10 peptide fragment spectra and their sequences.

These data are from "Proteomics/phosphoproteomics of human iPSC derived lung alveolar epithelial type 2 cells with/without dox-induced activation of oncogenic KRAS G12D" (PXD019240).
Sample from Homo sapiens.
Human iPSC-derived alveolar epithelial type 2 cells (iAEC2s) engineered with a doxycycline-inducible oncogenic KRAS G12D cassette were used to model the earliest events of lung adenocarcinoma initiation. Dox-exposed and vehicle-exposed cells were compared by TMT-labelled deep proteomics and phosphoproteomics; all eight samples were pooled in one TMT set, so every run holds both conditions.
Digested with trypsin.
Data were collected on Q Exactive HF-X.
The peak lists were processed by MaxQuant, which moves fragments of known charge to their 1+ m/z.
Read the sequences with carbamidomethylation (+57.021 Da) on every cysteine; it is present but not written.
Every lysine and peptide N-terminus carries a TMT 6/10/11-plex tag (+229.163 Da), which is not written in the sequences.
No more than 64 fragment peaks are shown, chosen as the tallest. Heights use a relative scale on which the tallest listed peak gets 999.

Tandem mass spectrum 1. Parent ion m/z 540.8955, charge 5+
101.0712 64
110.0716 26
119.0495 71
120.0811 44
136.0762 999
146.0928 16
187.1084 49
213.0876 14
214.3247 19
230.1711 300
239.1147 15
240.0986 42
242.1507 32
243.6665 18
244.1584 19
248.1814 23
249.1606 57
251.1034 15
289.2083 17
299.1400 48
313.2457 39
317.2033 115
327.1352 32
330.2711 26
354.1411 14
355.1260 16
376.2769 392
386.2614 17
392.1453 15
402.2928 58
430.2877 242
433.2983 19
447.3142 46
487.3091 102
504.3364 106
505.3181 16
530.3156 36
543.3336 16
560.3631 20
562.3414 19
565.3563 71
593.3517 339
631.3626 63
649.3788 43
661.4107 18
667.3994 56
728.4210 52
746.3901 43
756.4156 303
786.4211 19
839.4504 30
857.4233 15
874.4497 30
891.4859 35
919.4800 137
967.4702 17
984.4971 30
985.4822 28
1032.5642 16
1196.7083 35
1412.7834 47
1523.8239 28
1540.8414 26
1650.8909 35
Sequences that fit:
1) SLYYYIQQDTKGDYQK - 0.99
Mods: only the fixed ones; Chemical formula: C116[13C]12H193N24[15N]3O36; Monoisotopic mass: 2699.4415 Da; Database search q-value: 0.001; Observed mass: 2699.441 Da
Fragment matches:
  101.0712 imm(Q)
  136.0762 imm(Y)
  230.1711 whole tag
  242.1507 IQ internal
  244.1584 y2-17^2
  289.2083 a1
  299.1400 YY-28 internal
  317.2033 b1
  327.1352 YY internal
  376.2769 y1
  402.2928 a2
  430.2877 b2
  487.3091 y2-17
  504.3364 y2
  530.3156 KGD internal
  565.3563 a3
  593.3517 b3
  631.3626 DTKG internal
  649.3788 y7^2
  667.3994 y3
  728.4210 a4
  756.4156 b4
  839.4504 y5
  891.4859 a5
  919.4800 b5
  1032.5642 b6
  1196.7083 y6
  1412.7834 y8
  1523.8239 y9-17
  1540.8414 y9
  1650.8909 y10-18

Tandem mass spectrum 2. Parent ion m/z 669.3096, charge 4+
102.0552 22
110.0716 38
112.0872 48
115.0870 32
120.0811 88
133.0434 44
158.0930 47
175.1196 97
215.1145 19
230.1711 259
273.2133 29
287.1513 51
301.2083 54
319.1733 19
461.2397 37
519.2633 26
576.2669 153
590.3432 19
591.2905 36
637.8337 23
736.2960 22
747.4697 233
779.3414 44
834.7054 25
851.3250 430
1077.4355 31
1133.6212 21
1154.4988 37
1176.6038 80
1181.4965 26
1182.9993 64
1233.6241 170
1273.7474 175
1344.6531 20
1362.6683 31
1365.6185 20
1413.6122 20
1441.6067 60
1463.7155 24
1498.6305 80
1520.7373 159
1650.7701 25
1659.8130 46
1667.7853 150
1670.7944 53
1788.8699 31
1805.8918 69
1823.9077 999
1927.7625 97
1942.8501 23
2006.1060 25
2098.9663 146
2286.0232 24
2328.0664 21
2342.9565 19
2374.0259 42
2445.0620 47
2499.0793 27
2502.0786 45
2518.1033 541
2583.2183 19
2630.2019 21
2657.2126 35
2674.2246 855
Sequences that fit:
1) ACDCDFRGTEGPGCDKASGR - 0.99
Mods: only the fixed ones; Chemical formula: C101[13C]8H174N32[15N]2O38S3; Monoisotopic mass: 2673.2099 Da; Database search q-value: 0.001; From protein: Laminin subunit beta-3 (LAMB3, Q13751); Taxon: Homo sapiens; Observed mass: 2673.209 Da
Fragment matches:
  102.0552 imm(E)
  112.0872 imm(R-17)
  120.0811 imm(F)
  133.0434 imm(C(cam))
  158.0930 y1-17
  175.1196 y1
  215.1145 y2-17
  230.1711 whole tag
  273.2133 a1
  301.2083 b1
  319.1733 y3
  461.2397 b2
  576.2669 b3
  736.2960 b4
  747.4697 y5
  851.3250 b5
  1154.4988 b7
  1176.6038 y9
  1233.6241 y10
  1344.6531 y11-18
  1362.6683 y11
  1413.6122 a10
  1441.6067 b10
  1463.7155 y12
  1498.6305 b11
  1520.7373 y13
  1659.8130 y14-17
  1805.8918 y15-18
  1823.9077 y15
  1927.7625 b15
  2098.9663 y17
  2374.0259 y19
  2674.2246 parent

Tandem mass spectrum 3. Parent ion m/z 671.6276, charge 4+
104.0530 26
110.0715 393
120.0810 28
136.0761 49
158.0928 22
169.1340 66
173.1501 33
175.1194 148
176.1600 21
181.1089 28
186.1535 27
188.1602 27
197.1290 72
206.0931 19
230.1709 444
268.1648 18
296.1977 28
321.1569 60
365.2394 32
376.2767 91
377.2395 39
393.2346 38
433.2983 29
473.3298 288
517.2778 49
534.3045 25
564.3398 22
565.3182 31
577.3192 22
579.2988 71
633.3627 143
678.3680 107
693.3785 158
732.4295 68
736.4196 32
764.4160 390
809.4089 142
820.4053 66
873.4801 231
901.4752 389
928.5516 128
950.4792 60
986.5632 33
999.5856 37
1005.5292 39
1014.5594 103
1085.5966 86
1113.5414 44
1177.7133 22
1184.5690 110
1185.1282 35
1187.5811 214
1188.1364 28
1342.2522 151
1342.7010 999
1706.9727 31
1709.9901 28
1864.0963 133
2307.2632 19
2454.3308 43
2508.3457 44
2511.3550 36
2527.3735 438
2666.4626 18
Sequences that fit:
1) FAEQDAKEEANKAMGK - 0.90
Mods: only the fixed ones; Chemical formula: C106[13C]16H199N25[15N]4O35S; Monoisotopic mass: 2682.4822 Da; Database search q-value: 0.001; From protein: Peptidyl-prolyl cis-trans isomerase FKBP5 (FKBP5, Q13451); Taxon: Homo sapiens; Observed mass: 2682.481 Da
Fragment matches:
  104.0530 imm(M)
  120.0810 imm(F)
  230.1709 whole tag
  376.2767 y1
  377.2395 b1
  433.2983 y2
  564.3398 y3
  577.3192 b3
  820.4053 b5
  1177.7133 y7
  1342.2522 parent^2
  1864.0963 y11
  2307.2632 y15

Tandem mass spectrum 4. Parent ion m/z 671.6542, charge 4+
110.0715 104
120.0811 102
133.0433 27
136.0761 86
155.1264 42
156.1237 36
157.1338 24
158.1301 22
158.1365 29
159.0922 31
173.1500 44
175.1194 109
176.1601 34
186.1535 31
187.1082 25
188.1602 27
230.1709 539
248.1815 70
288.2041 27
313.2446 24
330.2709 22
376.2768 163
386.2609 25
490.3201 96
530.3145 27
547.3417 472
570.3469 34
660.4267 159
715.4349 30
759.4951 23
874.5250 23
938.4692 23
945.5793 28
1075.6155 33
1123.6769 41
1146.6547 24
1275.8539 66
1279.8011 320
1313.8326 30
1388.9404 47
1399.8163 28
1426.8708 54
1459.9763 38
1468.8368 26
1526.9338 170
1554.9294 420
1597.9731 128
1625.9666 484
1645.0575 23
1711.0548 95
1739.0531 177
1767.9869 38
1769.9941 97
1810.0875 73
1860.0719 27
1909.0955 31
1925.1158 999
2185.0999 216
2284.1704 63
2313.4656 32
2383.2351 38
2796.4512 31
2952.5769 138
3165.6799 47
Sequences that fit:
1) KYGKDFQAIADVIGNK - 0.99
Mods: only the fixed ones; Chemical formula: C112[13C]16H207N25[15N]4O32; Monoisotopic mass: 2682.5880 Da; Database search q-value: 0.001; From protein: REST corepressor 3 (RCOR3, Q9P2K3); Taxon: Homo sapiens; Observed mass: 2682.588 Da
Fragment matches:
  120.0811 imm(F)
  136.0761 imm(Y)
  230.1709 whole tag
  376.2768 y1
  490.3201 y2
  530.3145 y3-17
  547.3417 y3
  660.4267 y4
  759.4951 y5
  874.5250 y6
  1279.8011 b5
  1426.8708 b6
  1526.9338 a7
  1554.9294 b7
  1597.9731 a8
  1625.9666 b8
  1711.0548 a9
  1739.0531 b9
  1810.0875 b10
  1860.0719 y13-17
  1925.1158 b11

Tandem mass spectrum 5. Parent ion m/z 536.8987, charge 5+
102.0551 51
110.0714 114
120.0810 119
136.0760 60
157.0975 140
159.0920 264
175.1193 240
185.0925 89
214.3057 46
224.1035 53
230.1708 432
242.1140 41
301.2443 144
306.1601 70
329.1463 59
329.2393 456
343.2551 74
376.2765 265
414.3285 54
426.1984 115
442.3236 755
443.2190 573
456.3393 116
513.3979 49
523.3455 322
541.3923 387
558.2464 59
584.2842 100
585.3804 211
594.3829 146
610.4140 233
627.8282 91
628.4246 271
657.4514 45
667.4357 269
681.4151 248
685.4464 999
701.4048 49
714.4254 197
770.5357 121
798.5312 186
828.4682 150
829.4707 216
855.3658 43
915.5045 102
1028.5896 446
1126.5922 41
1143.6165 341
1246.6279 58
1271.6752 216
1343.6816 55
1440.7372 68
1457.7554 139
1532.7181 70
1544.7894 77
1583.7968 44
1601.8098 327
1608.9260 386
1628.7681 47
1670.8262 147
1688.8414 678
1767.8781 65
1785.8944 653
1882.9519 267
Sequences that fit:
1) VLVSGLPPSGSWQDLKDHMR - 0.99
Mods: only the fixed ones; Chemical formula: C114[13C]8H196N30[15N]2O33S; Monoisotopic mass: 2679.4572 Da; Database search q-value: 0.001; From protein: Serine/arginine-rich splicing factor 9 (SRSF9, Q13242); Taxon: Homo sapiens; Observed mass: 2679.457 Da
Fragment matches:
  110.0714 imm(H)
  157.0975 PS-28 internal
  159.0920 imm(W)
  175.1193 y1
  185.0925 PS internal
  224.1035 PSG-18 internal
  230.1708 whole tag
  242.1140 PSG internal
  301.2443 a1
  306.1601 y2
  329.1463 PSGS internal
  329.2393 b1
  414.3285 a2
  426.1984 PPSGS internal
  442.3236 b2
  443.2190 y3
  513.3979 a3
  541.3923 b3
  558.2464 y4
  610.4140 b4-18
  627.8282 y8-17^2
  628.4246 b4
  657.4514 a5
  667.4357 b5-18
  685.4464 b5
  701.4048 DLKD internal
  770.5357 a6
  798.5312 b6
  915.5045 y5
  1028.5896 y6
  1126.5922 y7-17
  1143.6165 y7
  1271.6752 y8
  1440.7372 y9-17
  1457.7554 y9
  1544.7894 y10
  1583.7968 y11-18
  1601.8098 y11
  1670.8262 y12-18
  1688.8414 y12
  1767.8781 y13-18
  1785.8944 y13
  1882.9519 y14

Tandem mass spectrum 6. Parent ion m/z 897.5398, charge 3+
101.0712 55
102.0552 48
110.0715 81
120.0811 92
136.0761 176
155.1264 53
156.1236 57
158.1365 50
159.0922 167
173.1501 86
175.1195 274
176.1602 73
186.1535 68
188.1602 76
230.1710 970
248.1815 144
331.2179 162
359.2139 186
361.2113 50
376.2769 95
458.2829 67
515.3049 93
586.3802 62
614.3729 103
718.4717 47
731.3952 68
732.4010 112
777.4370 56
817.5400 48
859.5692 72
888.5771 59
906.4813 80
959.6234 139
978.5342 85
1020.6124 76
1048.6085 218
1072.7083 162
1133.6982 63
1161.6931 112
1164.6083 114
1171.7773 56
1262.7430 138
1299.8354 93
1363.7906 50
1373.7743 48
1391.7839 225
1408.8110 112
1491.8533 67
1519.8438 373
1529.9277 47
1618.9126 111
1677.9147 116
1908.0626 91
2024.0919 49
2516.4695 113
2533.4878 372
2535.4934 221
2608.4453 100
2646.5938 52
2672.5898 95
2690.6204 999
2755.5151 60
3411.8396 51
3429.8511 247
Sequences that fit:
1) MKVACITEQVLTLVNKR - 0.99
Mods: only the fixed ones; Chemical formula: C110[13C]12H215N28[15N]3O31S2; Monoisotopic mass: 2689.5955 Da; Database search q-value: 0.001; From protein: Dolichyl-diphosphooligosaccharide--protein glycosyltransferase subunit 1 (RPN1, P04843); Taxon: Homo sapiens; Observed mass: 2689.598 Da
Fragment matches:
  101.0712 imm(Q)
  102.0552 imm(E)
  175.1195 y1
  230.1710 whole tag
  361.2113 b1
  718.4717 b2
  817.5400 b3
  888.5771 b4
  959.6234 y6
  1020.6124 a5
  1048.6085 b5
  1072.7083 y7
  1133.6982 a6
  1161.6931 b6
  1171.7773 y8
  1262.7430 b7
  1299.8354 y9
  1363.7906 a8
  1373.7743 b8-18
  1391.7839 b8
  1491.8533 a9
  1519.8438 b9
  1529.9277 y11
  1618.9126 b10
  2690.6204 parent

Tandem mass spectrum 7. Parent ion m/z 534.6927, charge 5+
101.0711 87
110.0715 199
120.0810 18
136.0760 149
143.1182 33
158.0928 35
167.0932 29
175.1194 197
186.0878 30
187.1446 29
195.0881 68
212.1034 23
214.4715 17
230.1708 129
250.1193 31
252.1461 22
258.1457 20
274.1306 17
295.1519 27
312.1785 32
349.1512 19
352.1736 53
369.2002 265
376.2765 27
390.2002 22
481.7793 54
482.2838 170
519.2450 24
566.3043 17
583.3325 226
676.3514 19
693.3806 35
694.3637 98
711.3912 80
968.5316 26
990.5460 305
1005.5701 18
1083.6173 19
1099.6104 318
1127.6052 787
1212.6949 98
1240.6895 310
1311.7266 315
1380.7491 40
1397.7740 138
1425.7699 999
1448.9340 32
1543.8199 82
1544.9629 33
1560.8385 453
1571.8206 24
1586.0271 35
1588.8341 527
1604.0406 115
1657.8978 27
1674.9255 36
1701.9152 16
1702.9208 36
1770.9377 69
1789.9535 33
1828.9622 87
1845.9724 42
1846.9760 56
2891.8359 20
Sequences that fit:
1) CENKHIANYISGIQTIGHR - 0.99
Mods: only the fixed ones; Chemical formula: C110[13C]8H191N33[15N]2O33S; Monoisotopic mass: 2668.4273 Da; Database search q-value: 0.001; From protein: Splicing factor 3B subunit 3 (SF3B3, Q15393); Taxon: Homo sapiens; Observed mass: 2668.427 Da
Fragment matches:
  101.0711 imm(Q)
  110.0715 imm(H)
  136.0760 imm(Y)
  158.0928 y1-17
  167.0932 GH-28 internal
  175.1194 y1
  186.0878 AN internal
  195.0881 GH internal
  230.1708 whole tag
  258.1457 ISG internal
  295.1519 y2-17
  312.1785 y2
  349.1512 ANY internal
  352.1736 y3-17
  369.2002 y3
  390.2002 b1
  482.2838 y4
  519.2450 b2
  566.3043 y5-17
  583.3325 y5
  693.3806 y6-18
  694.3637 y6-17
  711.3912 y6
  968.5316 y9
  990.5460 b4
  1099.6104 a5
  1127.6052 b5
  1212.6949 a6
  1240.6895 b6
  1311.7266 b7
  1397.7740 a8
  1425.7699 b8
  1560.8385 a9
  1571.8206 b9-17
  1588.8341 b9
  1701.9152 b10
  1770.9377 b11-18
  1845.9724 b12
  1846.9760 b12+i

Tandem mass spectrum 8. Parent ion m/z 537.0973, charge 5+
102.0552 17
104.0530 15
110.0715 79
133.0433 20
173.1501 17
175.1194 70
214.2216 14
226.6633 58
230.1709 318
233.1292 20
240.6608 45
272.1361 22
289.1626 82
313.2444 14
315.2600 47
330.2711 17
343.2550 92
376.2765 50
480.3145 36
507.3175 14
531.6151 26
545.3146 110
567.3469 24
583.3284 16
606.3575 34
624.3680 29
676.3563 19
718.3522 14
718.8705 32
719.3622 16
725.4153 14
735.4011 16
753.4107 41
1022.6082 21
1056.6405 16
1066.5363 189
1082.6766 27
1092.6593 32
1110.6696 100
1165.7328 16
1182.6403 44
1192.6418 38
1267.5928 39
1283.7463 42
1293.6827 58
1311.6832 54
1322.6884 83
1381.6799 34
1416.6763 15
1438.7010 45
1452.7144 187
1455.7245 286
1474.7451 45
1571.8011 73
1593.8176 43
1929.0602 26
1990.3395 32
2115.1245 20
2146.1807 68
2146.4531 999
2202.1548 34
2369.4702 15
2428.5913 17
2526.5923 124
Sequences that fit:
1) IHSGEKPYECKECK - 0.99
Mods: only the fixed ones; Chemical formula: C106[13C]16H197N25[15N]4O33S2; Monoisotopic mass: 2680.4488 Da; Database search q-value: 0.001; From protein: Zinc finger protein 82 homolog (ZFP82, Q8N141); Taxon: Homo sapiens; Observed mass: 2680.450 Da
Fragment matches:
  102.0552 imm(E)
  110.0715 imm(H)
  133.0433 imm(C(cam))
  230.1709 whole tag
  240.6608 b2^2
  315.2600 a1
  343.2550 b1
  376.2765 y1
  480.3145 b2
  567.3469 b3
  606.3575 b4-18
  624.3680 b4
  725.4153 a5
  735.4011 b5-18
  753.4107 b5
  1022.6082 y4
  1082.6766 a6
  1092.6593 b6-18
  1110.6696 b6
  1182.6403 y5
  1293.6827 y6-18
  1311.6832 y6
  1474.7451 y7
  1571.8011 y8
  1929.0602 y9
  2115.1245 y11
  2202.1548 y12

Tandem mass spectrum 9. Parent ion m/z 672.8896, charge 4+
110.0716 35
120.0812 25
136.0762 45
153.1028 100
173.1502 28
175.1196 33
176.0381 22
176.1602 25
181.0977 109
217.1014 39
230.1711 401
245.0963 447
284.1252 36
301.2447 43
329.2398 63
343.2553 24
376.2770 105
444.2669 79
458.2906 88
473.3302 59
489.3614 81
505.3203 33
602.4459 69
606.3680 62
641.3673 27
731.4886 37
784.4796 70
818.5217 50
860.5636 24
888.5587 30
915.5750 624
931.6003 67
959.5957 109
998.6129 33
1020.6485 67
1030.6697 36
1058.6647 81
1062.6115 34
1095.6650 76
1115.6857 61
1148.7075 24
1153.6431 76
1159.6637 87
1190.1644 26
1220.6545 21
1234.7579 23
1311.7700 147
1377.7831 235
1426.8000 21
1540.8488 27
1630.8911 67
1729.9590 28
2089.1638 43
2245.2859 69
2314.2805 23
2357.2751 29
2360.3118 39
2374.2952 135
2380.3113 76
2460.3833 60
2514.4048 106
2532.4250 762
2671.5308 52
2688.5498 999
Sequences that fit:
1) VDKSAVGFDYQGKTEK - 0.99
Mods: only the fixed ones; Chemical formula: C110[13C]16H202N24[15N]4O35; Monoisotopic mass: 2687.5306 Da; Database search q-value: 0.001; From protein: Src substrate cortactin (CTTN, Q14247); Taxon: Homo sapiens; Observed mass: 2687.529 Da
Fragment matches:
  120.0812 imm(F)
  136.0762 imm(Y)
  230.1711 whole tag
  301.2447 a1
  329.2398 b1
  376.2770 y1
  444.2669 b2
  505.3203 y2
  606.3680 y3
  860.5636 a4
  888.5587 b4
  931.6003 a5
  959.5957 b5
  1020.6485 y5
  1030.6697 a6
  1058.6647 b6
  1115.6857 b7
  1148.7075 y6
  1311.7700 y7
  1377.7831 b9
  1426.8000 y8
  1540.8488 b10
  1630.8911 y10
  1729.9590 y11
  2245.2859 y14
  2360.3118 y15
  2688.5498 parent

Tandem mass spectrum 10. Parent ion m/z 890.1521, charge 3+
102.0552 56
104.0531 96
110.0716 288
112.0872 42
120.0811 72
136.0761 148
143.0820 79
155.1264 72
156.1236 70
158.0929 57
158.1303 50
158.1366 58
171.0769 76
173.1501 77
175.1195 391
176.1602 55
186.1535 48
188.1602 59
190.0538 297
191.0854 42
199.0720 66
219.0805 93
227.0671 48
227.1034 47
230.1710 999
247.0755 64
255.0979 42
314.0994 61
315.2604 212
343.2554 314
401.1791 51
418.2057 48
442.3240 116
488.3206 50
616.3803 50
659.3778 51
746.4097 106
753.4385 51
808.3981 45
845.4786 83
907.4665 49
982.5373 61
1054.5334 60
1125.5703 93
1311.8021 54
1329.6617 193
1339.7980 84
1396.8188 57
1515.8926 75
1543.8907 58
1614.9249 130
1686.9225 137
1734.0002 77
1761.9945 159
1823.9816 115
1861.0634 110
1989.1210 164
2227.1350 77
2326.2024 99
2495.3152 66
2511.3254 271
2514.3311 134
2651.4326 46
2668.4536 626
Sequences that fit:
1) IVGCSVHKGFAFVQYVNER - 0.99
Mods: only the fixed ones; Chemical formula: C116[13C]8H192N30[15N]2O31S; Monoisotopic mass: 2667.4361 Da; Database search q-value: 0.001; From protein: Heterogeneous nuclear ribonucleoproteins C1/C2 (HNRNPC, P07910); Taxon: Homo sapiens; Observed mass: 2667.434 Da
Fragment matches:
  102.0552 imm(E)
  110.0716 imm(H)
  112.0872 imm(R-17)
  120.0811 imm(F)
  136.0761 imm(Y)
  158.0929 y1-17
  175.1195 y1
  230.1710 whole tag
  315.2604 a1
  343.2554 b1
  401.1791 y3-17
  418.2057 y3
  442.3240 b2
  659.3778 b4
  746.4097 b5
  808.3981 y6
  845.4786 b6
  907.4665 y7
  982.5373 b7
  1054.5334 y8
  1125.5703 y9
  1311.8021 a8
  1329.6617 y11
  1339.7980 b8
  1396.8188 b9
  1515.8926 a10
  1543.8907 b10
  1614.9249 b11
  1686.9225 y12
  1734.0002 a12
  1761.9945 b12
  1823.9816 y13
  1861.0634 b13
  1989.1210 b14
  2227.1350 y17
  2326.2024 y18
  2668.4536 parent